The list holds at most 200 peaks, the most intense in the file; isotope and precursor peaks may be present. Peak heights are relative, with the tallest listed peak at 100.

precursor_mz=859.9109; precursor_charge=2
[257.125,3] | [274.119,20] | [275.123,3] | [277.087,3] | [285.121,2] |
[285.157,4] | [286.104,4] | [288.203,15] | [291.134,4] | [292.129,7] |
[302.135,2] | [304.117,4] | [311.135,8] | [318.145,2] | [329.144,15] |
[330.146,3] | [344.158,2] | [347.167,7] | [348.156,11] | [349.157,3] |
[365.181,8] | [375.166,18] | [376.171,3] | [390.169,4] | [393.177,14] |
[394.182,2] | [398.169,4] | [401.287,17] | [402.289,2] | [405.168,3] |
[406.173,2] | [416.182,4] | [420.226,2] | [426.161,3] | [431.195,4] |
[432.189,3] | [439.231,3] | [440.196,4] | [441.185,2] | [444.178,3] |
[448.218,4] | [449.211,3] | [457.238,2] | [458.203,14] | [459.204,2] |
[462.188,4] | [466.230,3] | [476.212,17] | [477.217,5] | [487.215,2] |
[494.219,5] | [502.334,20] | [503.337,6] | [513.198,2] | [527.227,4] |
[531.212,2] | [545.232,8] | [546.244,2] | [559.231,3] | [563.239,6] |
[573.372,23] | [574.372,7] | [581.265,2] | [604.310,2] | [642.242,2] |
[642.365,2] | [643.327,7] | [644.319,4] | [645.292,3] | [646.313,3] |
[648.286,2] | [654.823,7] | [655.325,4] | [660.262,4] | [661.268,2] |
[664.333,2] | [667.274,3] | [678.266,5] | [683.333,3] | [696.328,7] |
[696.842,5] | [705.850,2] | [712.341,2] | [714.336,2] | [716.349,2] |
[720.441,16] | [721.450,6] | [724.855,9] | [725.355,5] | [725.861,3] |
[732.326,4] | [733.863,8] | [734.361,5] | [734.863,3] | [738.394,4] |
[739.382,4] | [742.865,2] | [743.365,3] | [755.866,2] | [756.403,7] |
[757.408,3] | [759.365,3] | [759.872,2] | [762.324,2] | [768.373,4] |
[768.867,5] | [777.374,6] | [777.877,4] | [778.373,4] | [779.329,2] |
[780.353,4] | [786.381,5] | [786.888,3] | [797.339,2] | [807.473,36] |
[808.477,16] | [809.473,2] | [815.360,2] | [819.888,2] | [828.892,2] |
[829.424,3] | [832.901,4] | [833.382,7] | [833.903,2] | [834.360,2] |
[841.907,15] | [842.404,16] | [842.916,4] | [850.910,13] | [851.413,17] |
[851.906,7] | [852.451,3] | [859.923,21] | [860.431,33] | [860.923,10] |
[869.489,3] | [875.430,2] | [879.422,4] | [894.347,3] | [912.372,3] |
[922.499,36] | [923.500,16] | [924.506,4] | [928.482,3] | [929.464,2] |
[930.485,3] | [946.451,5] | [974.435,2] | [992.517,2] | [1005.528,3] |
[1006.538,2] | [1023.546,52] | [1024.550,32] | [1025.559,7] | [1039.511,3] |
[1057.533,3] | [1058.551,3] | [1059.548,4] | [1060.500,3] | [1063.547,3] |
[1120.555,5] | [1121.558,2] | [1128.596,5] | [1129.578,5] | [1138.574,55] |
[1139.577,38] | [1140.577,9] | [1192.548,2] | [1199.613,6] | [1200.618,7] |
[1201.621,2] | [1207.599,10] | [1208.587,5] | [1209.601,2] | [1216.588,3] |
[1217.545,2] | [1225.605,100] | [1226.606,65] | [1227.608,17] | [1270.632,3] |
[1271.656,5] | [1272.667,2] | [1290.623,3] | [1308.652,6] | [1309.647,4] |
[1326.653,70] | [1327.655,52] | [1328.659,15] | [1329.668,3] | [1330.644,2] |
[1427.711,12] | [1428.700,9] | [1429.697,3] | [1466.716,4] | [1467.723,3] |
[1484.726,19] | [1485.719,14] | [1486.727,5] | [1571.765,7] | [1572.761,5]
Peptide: FSGTTSDTDSFATLLR
Confidence: very high
Calculated monoisotopic mass: 1717.8159 Da | Bond coverage: 14 of 15 | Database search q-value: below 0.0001 | Residues the ladder does not order: L15-R16
Ion assignments:
274.12 → b3-H2O+
275.12 → b3-H2O+ 13C
288.20 → y2+
292.13 → b3+
365.18 → a4+
375.17 → b4-H2O+
376.17 → b4-H2O+ 13C
393.18 → b4+
394.18 → b4+ 13C
401.29 → y3+
402.29 → y3+ 13C
476.21 → b5-H2O+
477.22 → b5-H2O+ 13C
502.33 → y4+
503.34 → y4+ 13C
573.37 → y5+
574.37 → y5+ 13C
654.82 → y12-H2O++
655.33 → y12-H2O++ 13C
678.27 → b7-H2O+
720.44 → y6+
721.45 → y6+ 13C
733.86 → y14-H2O++
734.36 → y14-H2O++ 13C
734.86 → y14-H2O++ 13C2
742.87 → y14++
743.37 → y14++ 13C
777.37 → y15-H2O++
777.88 → y15-H2O++ 13C
778.37 → y15-H2O++ 13C2
786.38 → y15++
786.89 → y15++ 13C
807.47 → y7+
808.48 → y7+ 13C
809.47 → y7+ 13C2
850.91 → precursor-H2O++
851.41 → precursor-H2O++ 13C
894.35 → b9-H2O+
922.50 → y8+
923.50 → y8+ 13C
924.51 → y8+ 13C2
1005.53 → y9-H2O+
1006.54 → y9-H2O+ 13C
1023.55 → y9+
1024.55 → y9+ 13C
1025.56 → y9+ 13C2
1120.56 → y10-H2O+
1121.56 → y10-H2O+ 13C
1138.57 → y10+
1139.58 → y10+ 13C
1140.58 → y10+ 13C2
1207.60 → y11-H2O+
1208.59 → y11-NH3+
1225.61 → y11+
1226.61 → y11+ 13C
1227.61 → y11+ 13C2
1308.65 → y12-H2O+
1309.65 → y12-H2O+ 13C
1326.65 → y12+
1327.66 → y12+ 13C
1328.66 → y12+ 13C2
1329.67 → y12+ 13C3
1427.71 → y13+
1466.72 → y14-H2O+
1467.72 → y14-H2O+ 13C
1484.73 → y14+
1485.72 → y14+ 13C
1486.73 → y14+ 13C2
1571.77 → y15+
1572.76 → y15+ 13C

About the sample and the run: The biological source of the sample is Myxococcus xanthus. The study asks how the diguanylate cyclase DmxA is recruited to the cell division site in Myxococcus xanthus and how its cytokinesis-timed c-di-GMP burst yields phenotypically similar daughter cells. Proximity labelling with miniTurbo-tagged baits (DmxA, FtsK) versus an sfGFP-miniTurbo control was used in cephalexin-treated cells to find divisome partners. The sample: material: cells; treatment: biotin 100 µM and cephalexin 35 µg/ml; time: 4 h; medium: 1% CTT liquid medium; extract: streptavidin enrichment of biotinylated proteins, on-bead tryptic digest. Digestion: trypsin. Instrument used: Orbitrap Exploris 480. Fragmentation used: HCD.